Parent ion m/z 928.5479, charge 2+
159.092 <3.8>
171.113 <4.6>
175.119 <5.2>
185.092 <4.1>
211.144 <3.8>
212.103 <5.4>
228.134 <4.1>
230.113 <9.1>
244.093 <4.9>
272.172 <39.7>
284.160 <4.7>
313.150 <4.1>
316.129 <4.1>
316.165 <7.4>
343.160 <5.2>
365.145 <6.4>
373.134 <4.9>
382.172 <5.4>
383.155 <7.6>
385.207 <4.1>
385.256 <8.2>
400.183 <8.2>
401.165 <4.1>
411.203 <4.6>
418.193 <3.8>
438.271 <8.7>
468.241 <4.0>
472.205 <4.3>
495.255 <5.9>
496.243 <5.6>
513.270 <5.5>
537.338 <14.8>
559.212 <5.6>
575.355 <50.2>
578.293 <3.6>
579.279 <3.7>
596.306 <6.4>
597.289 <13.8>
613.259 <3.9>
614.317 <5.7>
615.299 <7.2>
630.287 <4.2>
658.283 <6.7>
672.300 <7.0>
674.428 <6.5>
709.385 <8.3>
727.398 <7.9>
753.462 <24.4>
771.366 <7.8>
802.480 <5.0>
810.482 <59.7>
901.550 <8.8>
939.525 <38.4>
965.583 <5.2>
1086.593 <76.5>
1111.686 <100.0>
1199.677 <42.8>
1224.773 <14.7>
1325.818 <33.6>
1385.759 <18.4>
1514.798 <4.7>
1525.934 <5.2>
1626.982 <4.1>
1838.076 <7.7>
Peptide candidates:
  QTTSITLPIVQVPFAIK (99%)
Molecular formula: C87H146N20O24
Error: -0.3 ppm
Organism: Nematostella vectensis
Peaks accounted for: 212.103: b2-H2O, 230.113: b2, 313.150: b3-H2O, 316.165: int PFA, 400.183: b4-H2O, 401.165: b4-NH3, 418.193: b4, 438.271: int PIVQ, 513.270: b5-H2O, 537.338: int PIVQV, 575.355: y5, 614.317: b6-H2O, 615.299: b6-NH3, 674.428: y6, 727.398: b7-H2O, 802.480: y7, 901.550: y8, 1111.686: y10, 1224.773: y11, 1325.818: y12, 1525.934: y14, 1626.982: y15

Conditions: The sample derives from Nematostella vectensis. Protease for the digest: trypsin. Instrument = Q Exactive. Peaks come from MaxQuant's processed lists, in which most multiply charged fragments are given as 1+.